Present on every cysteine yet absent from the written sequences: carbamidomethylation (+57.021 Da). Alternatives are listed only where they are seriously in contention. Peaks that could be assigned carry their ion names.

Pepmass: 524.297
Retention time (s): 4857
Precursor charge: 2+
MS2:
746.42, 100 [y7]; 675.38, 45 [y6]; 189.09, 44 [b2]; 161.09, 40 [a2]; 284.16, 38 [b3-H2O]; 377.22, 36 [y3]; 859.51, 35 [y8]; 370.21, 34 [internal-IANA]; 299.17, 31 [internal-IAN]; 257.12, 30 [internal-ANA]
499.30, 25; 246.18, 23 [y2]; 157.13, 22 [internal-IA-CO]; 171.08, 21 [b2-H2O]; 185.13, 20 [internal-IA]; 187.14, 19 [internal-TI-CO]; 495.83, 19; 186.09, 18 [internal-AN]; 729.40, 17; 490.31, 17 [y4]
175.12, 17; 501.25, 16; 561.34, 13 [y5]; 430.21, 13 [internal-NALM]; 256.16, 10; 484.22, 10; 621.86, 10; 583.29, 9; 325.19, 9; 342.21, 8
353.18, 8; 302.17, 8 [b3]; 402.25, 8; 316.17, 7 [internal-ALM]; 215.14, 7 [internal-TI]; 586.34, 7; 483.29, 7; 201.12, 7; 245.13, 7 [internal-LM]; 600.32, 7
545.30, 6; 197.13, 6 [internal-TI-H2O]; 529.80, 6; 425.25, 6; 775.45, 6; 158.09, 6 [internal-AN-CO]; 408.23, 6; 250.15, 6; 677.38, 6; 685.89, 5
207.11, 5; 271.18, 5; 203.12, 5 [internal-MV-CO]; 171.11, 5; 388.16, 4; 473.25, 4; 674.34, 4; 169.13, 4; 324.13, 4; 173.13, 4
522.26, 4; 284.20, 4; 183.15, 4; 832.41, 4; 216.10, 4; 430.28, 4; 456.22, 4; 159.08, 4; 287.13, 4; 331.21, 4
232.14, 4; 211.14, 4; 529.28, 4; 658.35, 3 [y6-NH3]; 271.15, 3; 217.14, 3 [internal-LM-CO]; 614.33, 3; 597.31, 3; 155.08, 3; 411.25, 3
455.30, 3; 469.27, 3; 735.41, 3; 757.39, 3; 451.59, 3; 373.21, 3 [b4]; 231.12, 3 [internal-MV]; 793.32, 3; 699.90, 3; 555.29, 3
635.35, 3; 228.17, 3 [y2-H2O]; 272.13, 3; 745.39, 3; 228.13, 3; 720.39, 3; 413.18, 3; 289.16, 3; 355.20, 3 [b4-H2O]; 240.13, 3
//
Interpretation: STIANALMVK
Posterior probability: 99%
Close rivals: none
Theoretical neutral mass: 1046.5794 Da; Share of listed intensity explained: 63%; Bonds covered: 7 of 9; Observed mass: 1046.579 Da

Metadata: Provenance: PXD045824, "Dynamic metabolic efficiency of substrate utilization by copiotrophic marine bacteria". The study covers Alteromonas macleodii and Ruegeria pomeroyi DSS-3. Sample conditions: strain: DSS-3; material: cells; medium: acetate. Digestion enzyme: trypsin. The peptides were measured on Orbitrap Fusion.